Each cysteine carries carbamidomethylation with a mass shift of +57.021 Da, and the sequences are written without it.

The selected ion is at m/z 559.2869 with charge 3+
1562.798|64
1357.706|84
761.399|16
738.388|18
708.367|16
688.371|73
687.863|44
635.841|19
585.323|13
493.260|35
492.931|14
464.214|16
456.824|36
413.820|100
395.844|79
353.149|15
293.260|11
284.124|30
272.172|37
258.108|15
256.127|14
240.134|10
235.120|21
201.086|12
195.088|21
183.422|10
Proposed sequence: (+42.01)-ASTSTTIRSHSSSRR - weak, 60%
Observed mass: 1674.839 Da
Peak assignments:
1562.798|64 = y14
1357.706|84 = y12-17
761.399|16 = none
738.388|18 = y13^2
708.367|16 = none
688.371|73 = none
687.863|44 = y12^2
635.841|19 = y11-17^2
585.323|13 = none
493.260|35 = none
492.931|14 = none
464.214|16 = none
456.824|36 = none
413.820|100 = none
395.844|79 = none
353.149|15 = none
293.260|11 = none
284.124|30 = b3-18
272.172|37 = none
258.108|15 = none
256.127|14 = none
240.134|10 = none
235.120|21 = none
201.086|12 = b2
195.088|21 = none
183.422|10 = none

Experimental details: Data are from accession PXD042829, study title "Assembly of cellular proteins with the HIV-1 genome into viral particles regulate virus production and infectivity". The material is from Homo sapiens. The digest was prepared with trypsin. The instrument was Q Exactive. Fragment m/z values are singly charged equivalents where a charge could be assigned, and as recorded otherwise.